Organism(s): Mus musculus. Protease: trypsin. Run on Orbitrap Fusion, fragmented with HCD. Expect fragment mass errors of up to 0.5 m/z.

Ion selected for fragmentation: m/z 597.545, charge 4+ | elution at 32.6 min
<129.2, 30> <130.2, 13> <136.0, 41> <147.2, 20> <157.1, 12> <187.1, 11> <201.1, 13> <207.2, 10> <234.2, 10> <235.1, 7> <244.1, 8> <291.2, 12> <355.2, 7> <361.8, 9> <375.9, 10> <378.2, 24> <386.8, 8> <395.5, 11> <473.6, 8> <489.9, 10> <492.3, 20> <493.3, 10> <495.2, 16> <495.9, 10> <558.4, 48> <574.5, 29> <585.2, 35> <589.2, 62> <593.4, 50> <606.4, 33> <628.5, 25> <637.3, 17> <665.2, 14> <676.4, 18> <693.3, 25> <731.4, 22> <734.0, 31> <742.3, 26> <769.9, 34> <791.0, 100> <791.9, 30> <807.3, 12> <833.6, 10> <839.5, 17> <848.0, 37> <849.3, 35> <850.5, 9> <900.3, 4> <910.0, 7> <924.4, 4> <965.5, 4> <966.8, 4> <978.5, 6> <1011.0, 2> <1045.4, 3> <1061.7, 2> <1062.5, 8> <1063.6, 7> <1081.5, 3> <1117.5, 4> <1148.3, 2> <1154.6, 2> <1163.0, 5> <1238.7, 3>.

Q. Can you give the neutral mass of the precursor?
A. A neutral mass of 2386.151 Da follows from (m/z − 1.00728) × 4.

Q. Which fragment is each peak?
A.
ion	m/z
y1	147.2
y2	234.2
y3	291.2
y4	378.2
y5	492.3
y6	606.4
y7	693.3
y8	807.3
y10	978.5
y15 2+	769.9
b5	637.3
b6 2+	375.9
b10 2+	628.5
b13 2+	734.0
b14 2+	791.0
b15 2+	848.0
y1-H2O	129.2
y18-H2O 2+	924.4
b10-NH3	1238.7
y10 2+ or b13 3+	489.9
p-H2O 4+	593.4
imm(Y)	136.0

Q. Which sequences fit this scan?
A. YAMRDLVHRLPGGNNSNNSGSK - confident